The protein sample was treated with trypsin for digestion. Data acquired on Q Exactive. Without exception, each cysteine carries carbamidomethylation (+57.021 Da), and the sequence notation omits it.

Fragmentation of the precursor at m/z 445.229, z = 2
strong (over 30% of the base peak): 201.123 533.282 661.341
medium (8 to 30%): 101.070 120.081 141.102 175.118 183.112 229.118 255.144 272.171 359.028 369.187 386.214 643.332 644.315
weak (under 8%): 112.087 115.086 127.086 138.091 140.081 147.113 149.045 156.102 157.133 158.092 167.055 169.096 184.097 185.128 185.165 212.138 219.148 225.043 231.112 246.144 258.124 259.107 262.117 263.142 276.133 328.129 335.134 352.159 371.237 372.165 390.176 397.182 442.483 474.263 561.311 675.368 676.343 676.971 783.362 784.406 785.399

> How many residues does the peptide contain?
Residues: 7.

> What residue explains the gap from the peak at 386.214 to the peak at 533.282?
Peak-to-peak difference 147.068; matches phenylalanine (F), residue mass 147.068.

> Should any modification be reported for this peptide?
No, nothing to report.

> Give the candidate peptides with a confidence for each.
- DLQFNPR, probability 99%

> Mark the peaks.
101.070 -> imm. Q | 112.087 -> imm. R-NH3 | 120.081 -> imm. F | 158.092 -> y1-NH3 | 175.118 -> y1 | 201.123 -> a2 | 229.118 -> b2 | 255.144 -> y2-NH3 | 262.117 -> int. FN | 272.171 -> y2 | 276.133 -> int. QF | 369.187 -> y3-NH3 | 386.214 -> y3 | 390.176 -> int. QFN | 533.282 -> y4 | 644.315 -> y5-NH3 | 661.341 -> y5

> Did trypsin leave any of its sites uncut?
None were missed.

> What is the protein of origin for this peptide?
Chaperone protein HtpG (htpG, A0AA87NRT2, Treponema medium), residues 55 to 61.

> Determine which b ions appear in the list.
b2.

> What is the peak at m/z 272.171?
The ion at m/z 272.171 is y2, corresponding to the last 2 residues (PR), charge 1+.